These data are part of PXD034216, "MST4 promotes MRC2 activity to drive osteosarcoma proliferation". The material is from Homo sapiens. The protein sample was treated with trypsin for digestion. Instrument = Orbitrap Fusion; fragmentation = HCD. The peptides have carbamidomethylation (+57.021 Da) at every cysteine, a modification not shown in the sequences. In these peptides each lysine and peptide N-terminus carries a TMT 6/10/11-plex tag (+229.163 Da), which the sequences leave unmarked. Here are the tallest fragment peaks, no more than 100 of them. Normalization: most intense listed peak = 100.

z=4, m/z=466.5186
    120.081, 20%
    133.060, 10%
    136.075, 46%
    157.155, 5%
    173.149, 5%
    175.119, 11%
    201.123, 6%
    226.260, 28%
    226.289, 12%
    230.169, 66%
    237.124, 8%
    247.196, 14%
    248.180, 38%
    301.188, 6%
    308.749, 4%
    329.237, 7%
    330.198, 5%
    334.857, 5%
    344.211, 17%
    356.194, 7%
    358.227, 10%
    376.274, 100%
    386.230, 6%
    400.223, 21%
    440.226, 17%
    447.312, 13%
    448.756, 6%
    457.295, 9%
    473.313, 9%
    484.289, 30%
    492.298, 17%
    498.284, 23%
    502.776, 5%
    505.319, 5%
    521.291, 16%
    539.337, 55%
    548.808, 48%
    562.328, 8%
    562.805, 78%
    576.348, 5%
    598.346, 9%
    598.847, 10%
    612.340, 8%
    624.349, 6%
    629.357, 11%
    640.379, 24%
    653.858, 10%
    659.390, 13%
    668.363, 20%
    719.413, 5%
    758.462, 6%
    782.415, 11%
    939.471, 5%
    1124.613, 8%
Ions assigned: 376.274 (y1 +K), 539.337 (y2 +Y), 640.379 (y3 +T), 484.289 (y6^2 +VEV), 400.223 (b5^2), 448.756 (b6^2 +P), 498.284 (b7^2 +V), 1124.613 (b8 +E), 562.805 (b8^2), 612.340 (b9^2 +V), 356.194 (b4-17^2), 782.415 (b5-17), 653.858 (b10-18^2), 201.123 (internal VT), 136.075 (imm Y), 230.169 (cleaved tag)
Best candidate: MNRPAPVEVTYK [0.98]
Modifications: only the fixed ones; Molecular formula: C78[13C]8H141N19[15N]2O22S; Calculated mass: 1862.0490 Da; Precursor error: -2.0 ppm; Protein match: Protein tyrosine phosphatase type IVA 1 (PTP4A1, Q93096); Protein positions: 4-15; Species: Homo sapiens; Measured neutral mass: 1862.045 Da; Order not fixed by the main ion series: M1-A5